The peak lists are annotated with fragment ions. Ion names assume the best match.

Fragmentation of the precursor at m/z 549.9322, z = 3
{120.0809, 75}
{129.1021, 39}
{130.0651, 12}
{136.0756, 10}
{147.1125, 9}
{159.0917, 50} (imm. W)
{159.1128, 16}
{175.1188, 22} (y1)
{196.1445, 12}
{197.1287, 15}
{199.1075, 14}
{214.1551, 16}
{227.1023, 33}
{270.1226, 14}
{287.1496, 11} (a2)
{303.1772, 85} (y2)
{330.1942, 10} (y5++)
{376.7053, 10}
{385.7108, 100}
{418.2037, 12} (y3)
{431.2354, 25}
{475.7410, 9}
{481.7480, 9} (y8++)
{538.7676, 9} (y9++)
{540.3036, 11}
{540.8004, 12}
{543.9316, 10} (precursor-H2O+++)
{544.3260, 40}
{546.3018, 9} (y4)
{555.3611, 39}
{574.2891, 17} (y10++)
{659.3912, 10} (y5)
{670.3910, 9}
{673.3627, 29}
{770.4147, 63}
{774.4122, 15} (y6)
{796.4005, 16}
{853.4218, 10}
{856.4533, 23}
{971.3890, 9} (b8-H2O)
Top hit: QWWANSTDLKDQR
Confidence in the match: 0.99
Formula: C72H106N22O23 | Precursor mass error: -3.2 ppm | Bond coverage: 9 of 12 | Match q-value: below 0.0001 | Measured neutral mass: 1646.775 Da

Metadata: The sample is from Maribacter sp. MAR_2009_72. The study asks how particle-associated Maribacter strains degrade laminarin without a canonical polysaccharide utilization locus. Maribacter sp. MAR_2009_72 was grown on limiting casamino acids alone or with added laminarin, glucose or galactose, in triplicate cultures, and whole-cell proteomes were compared. Sample conditions: strain: MAR_2009_72 (DSM 29384); material: cells; medium: HaHa_100V with 0.3 g/L casamino acids; treatment: galactose; dose: 2 g/L; time: harvest at OD600 0.25. Proteins were digested with trypsin. Instrument: Q Exactive HF (fragmentation by HCD).